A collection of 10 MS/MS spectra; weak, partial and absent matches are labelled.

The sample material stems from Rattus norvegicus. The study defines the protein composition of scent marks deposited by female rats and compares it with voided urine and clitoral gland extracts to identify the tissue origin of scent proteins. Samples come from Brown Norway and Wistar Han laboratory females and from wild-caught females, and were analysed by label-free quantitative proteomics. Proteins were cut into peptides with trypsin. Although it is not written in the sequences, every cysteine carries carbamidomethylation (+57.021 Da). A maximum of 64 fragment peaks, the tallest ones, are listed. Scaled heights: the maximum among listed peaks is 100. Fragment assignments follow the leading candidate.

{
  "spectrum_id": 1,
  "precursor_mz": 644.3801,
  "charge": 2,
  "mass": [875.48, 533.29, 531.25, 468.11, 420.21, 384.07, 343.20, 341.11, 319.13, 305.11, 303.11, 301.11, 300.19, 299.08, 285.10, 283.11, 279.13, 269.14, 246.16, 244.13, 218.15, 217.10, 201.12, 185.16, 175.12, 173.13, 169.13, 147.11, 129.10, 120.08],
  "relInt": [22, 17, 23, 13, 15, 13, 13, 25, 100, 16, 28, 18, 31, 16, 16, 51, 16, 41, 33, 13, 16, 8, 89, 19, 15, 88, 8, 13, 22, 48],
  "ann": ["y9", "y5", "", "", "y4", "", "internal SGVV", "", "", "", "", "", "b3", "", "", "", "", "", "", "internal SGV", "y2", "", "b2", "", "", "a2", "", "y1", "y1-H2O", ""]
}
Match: SIVISGVVLSDAK
Reliability: 99%
Modified residues: none
Molecular formula: C57H102N14O19
Calculated monoisotopic mass: 1286.7446 Da
Cleavages seen: 7 of 12
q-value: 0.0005
Order not shown by the fragments: S1-I2, S5-V8, S10-D11

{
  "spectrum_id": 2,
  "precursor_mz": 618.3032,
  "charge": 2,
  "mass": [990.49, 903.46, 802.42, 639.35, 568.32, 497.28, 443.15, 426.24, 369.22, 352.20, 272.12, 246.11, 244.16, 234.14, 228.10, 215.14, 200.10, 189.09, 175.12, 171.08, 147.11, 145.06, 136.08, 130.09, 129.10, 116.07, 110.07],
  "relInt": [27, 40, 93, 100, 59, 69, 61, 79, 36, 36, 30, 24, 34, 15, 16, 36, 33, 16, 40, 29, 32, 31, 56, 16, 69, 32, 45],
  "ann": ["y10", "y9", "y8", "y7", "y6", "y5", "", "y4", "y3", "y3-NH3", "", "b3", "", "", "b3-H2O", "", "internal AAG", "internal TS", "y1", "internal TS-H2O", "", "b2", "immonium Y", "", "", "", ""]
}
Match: SGTSTYAAAGPPR
Reliability: 99%
Modified residues: none
Molecular formula: C52H82N16O19
Calculated monoisotopic mass: 1234.5942 Da
Cleavages seen: 10 of 12
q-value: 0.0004
Taxon: Rattus norvegicus
Order not shown by the fragments: S1-G2

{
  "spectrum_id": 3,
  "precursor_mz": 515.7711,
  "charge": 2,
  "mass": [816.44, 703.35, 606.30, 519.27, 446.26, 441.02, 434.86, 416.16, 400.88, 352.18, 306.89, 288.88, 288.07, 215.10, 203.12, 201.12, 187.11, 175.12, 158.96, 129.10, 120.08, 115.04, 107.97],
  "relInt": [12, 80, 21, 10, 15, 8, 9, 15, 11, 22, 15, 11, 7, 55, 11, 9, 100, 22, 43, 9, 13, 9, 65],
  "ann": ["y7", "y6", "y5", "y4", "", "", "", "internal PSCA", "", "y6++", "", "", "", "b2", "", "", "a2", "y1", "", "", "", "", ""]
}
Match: DVLPSCAIR
Reliability: 99%
Modified residues: only the fixed ones
Molecular formula: C43H75N13O14S
Calculated monoisotopic mass: 1029.5277 Da
Cleavages seen: 5 of 8
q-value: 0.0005
Order not shown by the fragments: D1-V2, C6-I8

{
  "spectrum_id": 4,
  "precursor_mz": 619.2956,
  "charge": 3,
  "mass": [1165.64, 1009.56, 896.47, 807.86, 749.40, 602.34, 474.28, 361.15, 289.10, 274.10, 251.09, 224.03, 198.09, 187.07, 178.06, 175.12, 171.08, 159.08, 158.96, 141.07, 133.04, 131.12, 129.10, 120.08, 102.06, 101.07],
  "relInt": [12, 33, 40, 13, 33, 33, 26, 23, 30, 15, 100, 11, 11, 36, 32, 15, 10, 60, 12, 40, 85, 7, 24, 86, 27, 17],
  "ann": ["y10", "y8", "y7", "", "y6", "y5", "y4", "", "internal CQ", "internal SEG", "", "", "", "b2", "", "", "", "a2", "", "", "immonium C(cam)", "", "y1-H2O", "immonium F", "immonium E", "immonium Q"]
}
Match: GECQSEGVLFFQGNRK
Reliability: 90%
Modified residues: only the fixed ones
Molecular formula: C79H122N24O26S
Calculated monoisotopic mass: 1854.8683 Da
Cleavages seen: 7 of 15
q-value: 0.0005
Taxon: Rattus norvegicus
Order not shown by the fragments: G1-E2, C3-E6, G7-V8, G13-K16

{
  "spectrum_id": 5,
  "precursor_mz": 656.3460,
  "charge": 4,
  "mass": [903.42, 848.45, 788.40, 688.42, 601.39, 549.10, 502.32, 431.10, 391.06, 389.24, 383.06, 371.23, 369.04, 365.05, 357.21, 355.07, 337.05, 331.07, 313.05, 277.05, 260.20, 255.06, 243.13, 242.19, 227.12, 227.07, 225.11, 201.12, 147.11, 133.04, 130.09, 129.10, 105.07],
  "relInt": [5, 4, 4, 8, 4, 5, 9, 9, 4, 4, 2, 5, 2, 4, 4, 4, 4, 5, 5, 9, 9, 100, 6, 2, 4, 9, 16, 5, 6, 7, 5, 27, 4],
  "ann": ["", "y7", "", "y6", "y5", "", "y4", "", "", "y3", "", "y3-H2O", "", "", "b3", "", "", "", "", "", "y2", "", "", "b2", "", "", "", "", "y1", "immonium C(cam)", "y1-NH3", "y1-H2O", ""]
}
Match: IKDLTTPYIRDEELSCSVLELK
Reliability: 90%
Modified residues: only the fixed ones
Molecular formula: C115H192N28O39S
Calculated monoisotopic mass: 2621.3622 Da
Cleavages seen: 9 of 21
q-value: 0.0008
Taxon: Rattus norvegicus
Order not shown by the fragments: I1-K2, L4-S15

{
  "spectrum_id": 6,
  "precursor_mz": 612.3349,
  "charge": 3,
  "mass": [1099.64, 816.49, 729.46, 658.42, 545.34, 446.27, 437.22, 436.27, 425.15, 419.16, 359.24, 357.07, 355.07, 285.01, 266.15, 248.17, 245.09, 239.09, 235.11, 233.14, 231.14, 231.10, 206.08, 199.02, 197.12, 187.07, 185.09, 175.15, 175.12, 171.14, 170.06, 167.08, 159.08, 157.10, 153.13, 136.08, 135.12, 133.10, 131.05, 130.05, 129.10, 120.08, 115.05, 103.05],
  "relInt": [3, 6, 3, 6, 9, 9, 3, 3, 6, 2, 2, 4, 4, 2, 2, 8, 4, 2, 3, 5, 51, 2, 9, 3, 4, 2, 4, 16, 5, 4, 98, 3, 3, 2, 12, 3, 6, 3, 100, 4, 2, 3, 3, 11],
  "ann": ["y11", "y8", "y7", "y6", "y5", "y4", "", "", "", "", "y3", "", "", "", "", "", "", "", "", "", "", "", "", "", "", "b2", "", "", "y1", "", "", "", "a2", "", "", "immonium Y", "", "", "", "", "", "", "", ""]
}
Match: ADTTYALPSVSALVSALR
Reliability: 90%
Modified residues: none
Molecular formula: C81H135N21O27
Calculated monoisotopic mass: 1833.9836 Da
Cleavages seen: 9 of 17
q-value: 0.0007
Taxon: Rattus norvegicus
Order not shown by the fragments: A1-D2, T3-L7, P8-V10, A16-L17

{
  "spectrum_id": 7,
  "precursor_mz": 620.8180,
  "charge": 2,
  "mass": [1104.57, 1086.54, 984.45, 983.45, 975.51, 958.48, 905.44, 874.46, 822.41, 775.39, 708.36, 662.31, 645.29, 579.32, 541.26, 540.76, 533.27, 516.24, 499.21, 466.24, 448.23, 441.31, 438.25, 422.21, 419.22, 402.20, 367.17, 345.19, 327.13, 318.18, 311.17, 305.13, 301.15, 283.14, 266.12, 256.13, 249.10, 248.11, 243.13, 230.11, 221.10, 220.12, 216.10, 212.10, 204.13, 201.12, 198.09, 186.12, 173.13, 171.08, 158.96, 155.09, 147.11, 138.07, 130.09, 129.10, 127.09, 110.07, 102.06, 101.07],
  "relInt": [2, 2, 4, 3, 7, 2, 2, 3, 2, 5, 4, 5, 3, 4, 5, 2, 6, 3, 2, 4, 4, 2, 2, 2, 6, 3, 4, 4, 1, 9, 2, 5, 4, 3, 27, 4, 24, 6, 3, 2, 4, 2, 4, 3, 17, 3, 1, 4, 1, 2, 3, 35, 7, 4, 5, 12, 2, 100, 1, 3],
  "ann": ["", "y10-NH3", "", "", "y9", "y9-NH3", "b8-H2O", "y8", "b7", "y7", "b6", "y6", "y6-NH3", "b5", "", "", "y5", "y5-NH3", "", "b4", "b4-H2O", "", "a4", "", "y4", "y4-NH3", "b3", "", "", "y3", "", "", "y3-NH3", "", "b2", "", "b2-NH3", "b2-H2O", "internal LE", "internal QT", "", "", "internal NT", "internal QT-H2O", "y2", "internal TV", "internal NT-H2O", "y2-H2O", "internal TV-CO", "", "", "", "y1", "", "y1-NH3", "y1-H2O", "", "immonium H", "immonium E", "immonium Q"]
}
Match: HQTVLENTNGK
Reliability: 99%
Modified residues: none
Molecular formula: C51H85N17O19
Calculated monoisotopic mass: 1239.6208 Da
Cleavages seen: 9 of 10
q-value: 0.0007
Order not shown by the fragments: H1-Q2

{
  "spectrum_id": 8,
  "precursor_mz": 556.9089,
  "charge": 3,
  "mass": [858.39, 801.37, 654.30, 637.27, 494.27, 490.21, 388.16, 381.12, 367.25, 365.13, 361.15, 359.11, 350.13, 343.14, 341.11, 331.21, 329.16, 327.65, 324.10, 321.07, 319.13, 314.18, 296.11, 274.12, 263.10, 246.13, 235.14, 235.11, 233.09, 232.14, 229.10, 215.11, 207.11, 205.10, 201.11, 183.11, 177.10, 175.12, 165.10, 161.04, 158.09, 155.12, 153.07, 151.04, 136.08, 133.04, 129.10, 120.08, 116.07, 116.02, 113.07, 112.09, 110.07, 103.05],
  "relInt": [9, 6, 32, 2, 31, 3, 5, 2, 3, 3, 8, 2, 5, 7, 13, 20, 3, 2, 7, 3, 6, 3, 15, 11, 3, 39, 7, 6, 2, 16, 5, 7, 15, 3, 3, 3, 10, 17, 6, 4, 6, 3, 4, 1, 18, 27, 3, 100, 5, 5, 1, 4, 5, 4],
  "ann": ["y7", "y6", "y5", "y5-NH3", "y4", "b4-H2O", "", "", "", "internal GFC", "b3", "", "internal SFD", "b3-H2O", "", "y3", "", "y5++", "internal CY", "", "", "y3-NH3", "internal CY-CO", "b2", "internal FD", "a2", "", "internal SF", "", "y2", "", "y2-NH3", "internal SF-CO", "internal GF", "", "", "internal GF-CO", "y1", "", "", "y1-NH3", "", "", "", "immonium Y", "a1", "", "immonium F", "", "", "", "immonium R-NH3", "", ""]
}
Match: CISFDSTGFCYVGR
Reliability: 99%
Modified residues: only the fixed ones
Molecular formula: C72H105N19O23S2
Calculated monoisotopic mass: 1667.7072 Da
Cleavages seen: 9 of 13
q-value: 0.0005
Taxon: Rattus norvegicus
Order not shown by the fragments: C1-I2, F4-T7

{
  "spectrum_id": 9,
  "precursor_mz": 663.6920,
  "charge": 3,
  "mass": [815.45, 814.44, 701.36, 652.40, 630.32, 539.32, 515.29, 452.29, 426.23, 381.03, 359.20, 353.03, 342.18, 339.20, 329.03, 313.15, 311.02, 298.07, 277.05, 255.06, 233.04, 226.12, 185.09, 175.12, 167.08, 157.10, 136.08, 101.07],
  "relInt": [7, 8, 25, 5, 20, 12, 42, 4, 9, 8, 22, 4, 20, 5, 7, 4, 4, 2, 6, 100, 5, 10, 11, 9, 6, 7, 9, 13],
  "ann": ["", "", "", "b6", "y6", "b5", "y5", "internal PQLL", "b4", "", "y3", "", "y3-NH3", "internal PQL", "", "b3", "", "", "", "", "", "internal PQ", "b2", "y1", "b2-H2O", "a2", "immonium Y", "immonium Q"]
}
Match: SPQLLIYGASSLQDGVPSR isolated at M+1
Reliability: 70%
Competing matches: SPQLLIYSATSLADGIPSR (confidence 20%)
The fragments do not clearly separate these candidates.

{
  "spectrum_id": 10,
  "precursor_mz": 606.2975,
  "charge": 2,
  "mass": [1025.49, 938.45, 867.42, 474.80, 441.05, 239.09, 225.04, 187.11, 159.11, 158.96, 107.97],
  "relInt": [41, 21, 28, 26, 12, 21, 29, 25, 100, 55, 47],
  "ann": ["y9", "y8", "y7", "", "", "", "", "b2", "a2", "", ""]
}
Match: SVSAGYEELTR
Reliability: 90%
Modified residues: none
Molecular formula: C51H82N14O20
Calculated monoisotopic mass: 1210.5830 Da
Cleavages seen: 3 of 10
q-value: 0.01
Taxon: Rattus norvegicus
Order not shown by the fragments: S1-V2, G5-R11